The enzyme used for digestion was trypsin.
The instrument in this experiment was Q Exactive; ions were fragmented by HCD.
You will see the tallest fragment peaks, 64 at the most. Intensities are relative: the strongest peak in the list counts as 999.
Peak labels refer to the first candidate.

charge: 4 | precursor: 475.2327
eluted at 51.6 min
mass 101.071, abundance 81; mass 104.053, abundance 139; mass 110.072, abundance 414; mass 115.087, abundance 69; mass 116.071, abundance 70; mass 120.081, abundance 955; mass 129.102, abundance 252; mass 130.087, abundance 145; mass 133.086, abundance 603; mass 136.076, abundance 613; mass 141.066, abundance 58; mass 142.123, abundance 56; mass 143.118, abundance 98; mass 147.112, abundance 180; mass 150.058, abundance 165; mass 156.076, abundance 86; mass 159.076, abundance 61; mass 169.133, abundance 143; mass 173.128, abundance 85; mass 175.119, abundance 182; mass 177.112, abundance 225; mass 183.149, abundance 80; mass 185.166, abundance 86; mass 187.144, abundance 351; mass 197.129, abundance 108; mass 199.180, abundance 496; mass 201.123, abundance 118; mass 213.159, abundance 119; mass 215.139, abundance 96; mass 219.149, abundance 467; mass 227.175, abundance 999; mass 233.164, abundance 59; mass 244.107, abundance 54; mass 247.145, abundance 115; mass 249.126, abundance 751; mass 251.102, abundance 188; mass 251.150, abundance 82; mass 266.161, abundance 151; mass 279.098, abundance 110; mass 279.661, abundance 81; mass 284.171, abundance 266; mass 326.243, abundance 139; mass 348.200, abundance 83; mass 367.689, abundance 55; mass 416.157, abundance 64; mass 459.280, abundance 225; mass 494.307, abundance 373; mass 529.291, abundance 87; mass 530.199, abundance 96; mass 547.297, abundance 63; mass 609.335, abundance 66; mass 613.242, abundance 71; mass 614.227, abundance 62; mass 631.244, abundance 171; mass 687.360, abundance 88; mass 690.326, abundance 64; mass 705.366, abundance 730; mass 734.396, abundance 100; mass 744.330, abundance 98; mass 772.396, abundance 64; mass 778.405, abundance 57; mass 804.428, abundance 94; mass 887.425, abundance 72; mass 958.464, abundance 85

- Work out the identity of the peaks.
  147.112 → y1 +K
284.171 → y2 +H
494.307 → y4 +PI
609.335 → y5 +D
772.396 → y6 +Y
887.425 → y7 +D
958.464 → y8 +A
215.139 → b2 +IT
744.330 → b6
129.102 → y1-H2O
130.087 → y1-NH3
266.161 → y2-H2O
197.129 → b2-H2O
187.144 → a2
348.200 → internal-PIH
416.157 → internal-HYD
530.199 → internal-NHYD
110.072 → imm H
136.076 → imm Y

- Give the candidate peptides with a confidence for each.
  1. ITNHYDPVADYDPIHK (99%)

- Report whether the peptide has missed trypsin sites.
  It has none.